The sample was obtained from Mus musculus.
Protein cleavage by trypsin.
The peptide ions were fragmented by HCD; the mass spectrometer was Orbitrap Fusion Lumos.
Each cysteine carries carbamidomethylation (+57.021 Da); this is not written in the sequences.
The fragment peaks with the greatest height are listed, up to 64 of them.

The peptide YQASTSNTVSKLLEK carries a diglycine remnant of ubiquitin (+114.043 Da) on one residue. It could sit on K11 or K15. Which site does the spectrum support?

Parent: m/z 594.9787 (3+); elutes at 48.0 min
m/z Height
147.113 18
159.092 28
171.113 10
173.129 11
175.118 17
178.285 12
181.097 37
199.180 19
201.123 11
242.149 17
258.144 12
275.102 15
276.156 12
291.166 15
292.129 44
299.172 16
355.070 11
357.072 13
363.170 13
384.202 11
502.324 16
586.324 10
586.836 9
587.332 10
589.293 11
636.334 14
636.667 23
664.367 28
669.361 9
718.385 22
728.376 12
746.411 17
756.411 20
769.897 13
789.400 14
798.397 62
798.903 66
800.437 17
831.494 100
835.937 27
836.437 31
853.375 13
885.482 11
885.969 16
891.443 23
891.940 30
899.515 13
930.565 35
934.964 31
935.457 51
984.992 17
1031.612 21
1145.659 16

K11 accounts for y1+ at 147.113, y2+ at 276.156 and y4+ at 502.324, which K15 cannot do. Answer: K11 (YQASTSNTVSK[GG]LLEK).

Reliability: high
Fragment ions: y6+ 831.494; b2+ 292.129; y7+ 930.565; y8+ 1031.612; y1+ 147.113; y13++ 746.411; y9+ 1145.659; y4+ 502.324; b2-NH3+ 275.102; b3+ 363.170; b8+ 853.375; y2+ 276.156; y2-H2O+ 258.144